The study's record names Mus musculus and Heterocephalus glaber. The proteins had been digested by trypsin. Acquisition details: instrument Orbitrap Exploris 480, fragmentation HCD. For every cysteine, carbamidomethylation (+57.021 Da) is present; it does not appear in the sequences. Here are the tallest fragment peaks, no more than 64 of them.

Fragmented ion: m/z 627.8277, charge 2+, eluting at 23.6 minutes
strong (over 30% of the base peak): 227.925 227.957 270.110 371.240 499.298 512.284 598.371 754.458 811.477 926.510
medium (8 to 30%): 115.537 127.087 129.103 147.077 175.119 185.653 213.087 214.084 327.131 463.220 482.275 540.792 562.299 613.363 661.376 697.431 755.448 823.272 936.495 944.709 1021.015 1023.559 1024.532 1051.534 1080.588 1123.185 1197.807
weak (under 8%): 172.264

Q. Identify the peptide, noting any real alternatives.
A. SSGPDGGVVQPVR, probability 0.99

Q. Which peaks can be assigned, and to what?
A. 147.077 -> a(2), 175.119 -> y(1), 213.087 -> int PD, 214.084 -> b(3)-H2O, 270.110 -> int GPD, 327.131 -> int GPDG, 371.240 -> y(3), 482.275 -> y(4)-NH3, 499.298 -> y(4), 512.284 -> y(10) 2+, 540.792 -> y(11) 2+, 598.371 -> y(5), 697.431 -> y(6), 754.458 -> y(7), 811.477 -> y(8), 926.510 -> y(9), 1023.559 -> y(10), 1080.588 -> y(11)

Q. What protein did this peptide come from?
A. Ketimine reductase mu-crystallin (Crym, G5BV92, Heterocephalus glaber), residues 35 to 47.

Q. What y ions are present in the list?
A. y1, y3, y4, y5, y6, y7, y8, y9, y10 and y11.

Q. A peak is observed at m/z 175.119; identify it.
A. The peak at m/z 175.119 is the ion y(1), which here means the last residue (R), charge 1+.

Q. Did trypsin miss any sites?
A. Missed sites: 0.